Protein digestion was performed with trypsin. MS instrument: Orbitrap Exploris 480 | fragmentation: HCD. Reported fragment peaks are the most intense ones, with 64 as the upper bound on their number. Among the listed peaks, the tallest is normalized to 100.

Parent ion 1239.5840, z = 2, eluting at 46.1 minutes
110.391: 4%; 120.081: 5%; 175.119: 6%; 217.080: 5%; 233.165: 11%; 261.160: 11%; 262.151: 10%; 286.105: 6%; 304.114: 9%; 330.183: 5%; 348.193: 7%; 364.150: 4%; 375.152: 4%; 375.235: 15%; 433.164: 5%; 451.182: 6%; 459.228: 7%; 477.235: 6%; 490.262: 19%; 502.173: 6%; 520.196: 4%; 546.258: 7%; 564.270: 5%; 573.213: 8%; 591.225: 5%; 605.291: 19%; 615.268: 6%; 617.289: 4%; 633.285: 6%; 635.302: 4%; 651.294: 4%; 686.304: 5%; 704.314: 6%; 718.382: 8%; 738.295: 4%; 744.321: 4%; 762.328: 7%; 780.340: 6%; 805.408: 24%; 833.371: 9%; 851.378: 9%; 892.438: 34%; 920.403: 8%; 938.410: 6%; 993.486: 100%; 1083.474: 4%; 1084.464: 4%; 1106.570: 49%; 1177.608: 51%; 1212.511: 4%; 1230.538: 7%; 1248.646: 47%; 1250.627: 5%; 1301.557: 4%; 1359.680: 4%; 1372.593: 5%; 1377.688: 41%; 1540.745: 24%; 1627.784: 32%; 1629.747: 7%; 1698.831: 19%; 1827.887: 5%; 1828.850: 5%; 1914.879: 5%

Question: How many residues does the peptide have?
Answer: The peptide is 23 residues long.

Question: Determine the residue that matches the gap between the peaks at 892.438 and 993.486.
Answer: The spacing comes out at 101.048. That corresponds to threonine (T), residue mass 101.048.

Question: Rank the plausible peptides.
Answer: LFSESSEASYEAAITSSIDDLSR [firm]

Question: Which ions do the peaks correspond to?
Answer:
120.081,imm(F)
175.119,y1
217.080,int. SE
233.165,a2
261.160,b2
262.151,y2
286.105,int. SES-H2O
304.114,int. SES
330.183,b3-H2O
348.193,b3
364.150,int. FSE
375.152,int. SSEA
375.235,y3
451.182,int. FSES
459.228,b4-H2O
477.235,b4
490.262,y4
546.258,b5-H2O
564.270,b5
605.291,y5
633.285,b6-H2O
651.294,b6
718.382,y6
762.328,b7-H2O
780.340,b7
805.408,y7
833.371,b8-H2O
851.378,b8
892.438,y8
920.403,b9-H2O
938.410,b9
993.486,y9
1083.474,b10-H2O
1106.570,y10
1177.608,y11
1212.511,b11-H2O
1248.646,y12
1301.557,b12
1359.680,y13-H2O
1372.593,b13
1377.688,y13
1540.745,y14
1627.784,y15
1698.831,y16
1914.879,y18

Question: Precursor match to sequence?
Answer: Calculated m/z 1239.5796 implies an error of +3.6 ppm.

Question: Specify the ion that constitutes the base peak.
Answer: The peak at m/z 993.486 is the ion y9, which here means the last 9 residues (TSSIDDLSR), charge 1+.

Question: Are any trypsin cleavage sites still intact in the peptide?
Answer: Count: 0.

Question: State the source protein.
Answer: Ribosomal subunit interface protein (Celly_2921, F0RC74, Cellulophaga lytica), residues 66 to 88.